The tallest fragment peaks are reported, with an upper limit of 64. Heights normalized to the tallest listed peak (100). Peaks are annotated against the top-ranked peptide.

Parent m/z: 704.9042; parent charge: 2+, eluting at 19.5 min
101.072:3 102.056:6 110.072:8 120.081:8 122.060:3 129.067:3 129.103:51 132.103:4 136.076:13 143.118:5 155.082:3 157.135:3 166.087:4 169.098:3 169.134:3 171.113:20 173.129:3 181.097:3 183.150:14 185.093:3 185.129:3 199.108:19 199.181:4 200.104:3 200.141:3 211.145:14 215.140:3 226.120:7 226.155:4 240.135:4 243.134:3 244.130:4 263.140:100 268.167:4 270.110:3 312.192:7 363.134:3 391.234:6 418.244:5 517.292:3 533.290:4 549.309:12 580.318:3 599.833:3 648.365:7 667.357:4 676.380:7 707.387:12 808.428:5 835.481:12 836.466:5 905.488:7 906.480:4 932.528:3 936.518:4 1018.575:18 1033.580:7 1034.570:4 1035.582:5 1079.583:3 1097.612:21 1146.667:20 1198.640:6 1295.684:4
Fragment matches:
101.07 Q immonium
120.08 F immonium
166.09 y1
171.11 internal PT-CO
181.10 internal PT-H2O
183.15 a2
199.11 internal PT
211.15 b2
226.12 internal PQ
226.16 internal KP
244.13 internal DK
263.14 y2
312.19 b3
391.23 y3
549.31 y9^2
580.32 internal PTPQR
599.83 y10^2
648.37 y11^2
676.38 b6-NH3
707.39 internal PQRPID
1018.58 b9
1097.61 y9
1146.67 b10
Candidates, best first:
1. IPTPQRPIDKPF (98%)
Monoisotopic mass: 1407.7874 Da
Precursor error: +4.5 ppm
Backbone bonds with an ion: 6 of 11
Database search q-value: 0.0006
From protein: Elongation factor Tu (tufB, A0A0K2G9S8)
Location: 207-218
Protein's organism: Nitrospira moscoviensis
Observed mass: 1407.794 Da

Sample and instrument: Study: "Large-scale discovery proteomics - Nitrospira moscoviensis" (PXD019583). This sample is of Nitrospira moscoviensis origin. Recorded for this sample: strain: M-1; genome: NZ_CP011801.1; material: cells; medium: NOB mineral salts medium with nitrite; setting: membrane bioreactor, steady state; extract: membrane protein fraction (DDM solubilised). Protein digestion was performed with chymotrypsin. The instrument in this experiment was Q Exactive.